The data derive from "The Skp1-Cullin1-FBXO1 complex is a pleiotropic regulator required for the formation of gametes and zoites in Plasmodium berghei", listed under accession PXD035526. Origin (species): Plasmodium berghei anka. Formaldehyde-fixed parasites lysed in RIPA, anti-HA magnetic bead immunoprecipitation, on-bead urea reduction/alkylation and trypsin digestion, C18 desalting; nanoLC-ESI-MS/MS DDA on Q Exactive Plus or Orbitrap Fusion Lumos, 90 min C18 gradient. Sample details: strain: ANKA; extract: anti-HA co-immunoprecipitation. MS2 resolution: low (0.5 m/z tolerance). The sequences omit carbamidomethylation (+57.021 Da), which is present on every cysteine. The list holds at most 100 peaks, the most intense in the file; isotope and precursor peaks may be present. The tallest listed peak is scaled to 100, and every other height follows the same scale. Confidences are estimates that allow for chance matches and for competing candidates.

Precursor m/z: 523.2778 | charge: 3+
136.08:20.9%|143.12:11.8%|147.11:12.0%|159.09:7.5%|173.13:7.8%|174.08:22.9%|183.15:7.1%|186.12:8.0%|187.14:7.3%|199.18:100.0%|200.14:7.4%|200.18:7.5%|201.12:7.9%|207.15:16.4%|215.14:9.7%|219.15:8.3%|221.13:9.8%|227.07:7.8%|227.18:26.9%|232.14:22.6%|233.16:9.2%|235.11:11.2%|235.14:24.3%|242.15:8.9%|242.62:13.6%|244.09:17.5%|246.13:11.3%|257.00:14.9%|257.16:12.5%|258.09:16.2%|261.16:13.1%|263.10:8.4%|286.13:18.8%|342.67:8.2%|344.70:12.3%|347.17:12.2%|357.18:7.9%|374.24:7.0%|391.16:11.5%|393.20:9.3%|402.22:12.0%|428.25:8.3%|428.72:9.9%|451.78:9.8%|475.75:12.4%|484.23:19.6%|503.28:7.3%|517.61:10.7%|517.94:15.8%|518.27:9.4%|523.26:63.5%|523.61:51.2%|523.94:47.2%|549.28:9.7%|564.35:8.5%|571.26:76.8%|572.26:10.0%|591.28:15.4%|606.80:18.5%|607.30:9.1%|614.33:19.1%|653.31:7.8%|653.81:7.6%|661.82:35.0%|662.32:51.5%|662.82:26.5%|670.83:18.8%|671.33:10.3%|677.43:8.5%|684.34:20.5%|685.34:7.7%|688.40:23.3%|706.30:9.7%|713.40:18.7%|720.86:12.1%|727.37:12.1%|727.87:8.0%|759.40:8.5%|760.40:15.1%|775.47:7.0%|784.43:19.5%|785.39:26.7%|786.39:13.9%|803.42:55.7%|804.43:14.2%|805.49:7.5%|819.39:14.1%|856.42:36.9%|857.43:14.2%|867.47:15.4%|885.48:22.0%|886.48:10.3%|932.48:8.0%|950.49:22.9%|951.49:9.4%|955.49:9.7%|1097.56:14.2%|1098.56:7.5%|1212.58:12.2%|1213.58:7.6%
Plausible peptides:
* N[Deamidated]INVKLTSY[Phospho]PIPK	tentative
* NIN[Deamidated]VKLTS[Phospho]YPIPK	doubtful
* N[Deamidated]INVKLTS[Phospho]YPIPK	doubtful
* N[Deamidated]INVKLT[Phospho]SYPIPK	doubtful
Same sequence; the site is what is uncertain.
Precursor neutral mass: 1566.812 Da
What each peak is for the leading candidate:
y1: 147.11
a2: 201.12
y2-NH3: 227.07
y2: 244.09
y3: 357.18
prec-H2O^3+: 517.61
b11-H2O^2+: 653.81
y6 or b7: 784.43
y7: 885.48
y7 isotope: 886.48